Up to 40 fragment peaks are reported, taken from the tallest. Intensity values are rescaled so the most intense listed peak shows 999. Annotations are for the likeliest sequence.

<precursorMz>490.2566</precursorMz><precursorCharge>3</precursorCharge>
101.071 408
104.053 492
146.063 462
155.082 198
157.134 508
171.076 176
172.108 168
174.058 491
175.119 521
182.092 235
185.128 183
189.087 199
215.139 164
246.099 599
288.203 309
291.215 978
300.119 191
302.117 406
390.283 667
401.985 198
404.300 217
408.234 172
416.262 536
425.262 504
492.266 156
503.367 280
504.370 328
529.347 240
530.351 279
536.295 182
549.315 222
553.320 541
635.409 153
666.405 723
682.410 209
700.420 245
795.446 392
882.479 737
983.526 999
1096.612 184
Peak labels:
- immonium Q, 101.07
- immonium M, 104.05
- a1, 146.06
- internal AI-CO, 157.13
- internal TS-H2O, 171.08
- b1, 174.06
- y1, 175.12
- internal AI, 185.13
- internal TS, 189.09
- internal IT, 215.14
- y2, 288.20
- b2, 302.12
- y3-NH3, 408.23
- y3, 425.26
- y8(2+), 492.27
- y4-NH3, 536.30
- y4, 553.32
- y5, 666.41
- y6, 795.45
- y7, 882.48
- y8, 983.53
- y9, 1096.61
Top candidate: (ac)-MQAITSELQHLR - very strong
Modified residues: acetylation on the N-terminus | Formula: C62H105N19O20S | Theoretical neutral mass: 1467.7504 Da | Mass error: -1.7 ppm | Share of listed intensity explained: 60% | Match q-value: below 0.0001 | Protein match: Coiled-coil domain containing 136 (Ccdc136, F6VCV9) | Protein positions: 1-12 | Stretches of unproven order: none

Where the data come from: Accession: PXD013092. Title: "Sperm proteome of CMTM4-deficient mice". Sample organism: Mus musculus. Sample details: material: sperm; itraq mix: Cmtm4 knockout and wild type. Peptides were generated by digestion with trypsin. Tandem mass spectra were obtained on Q Exactive.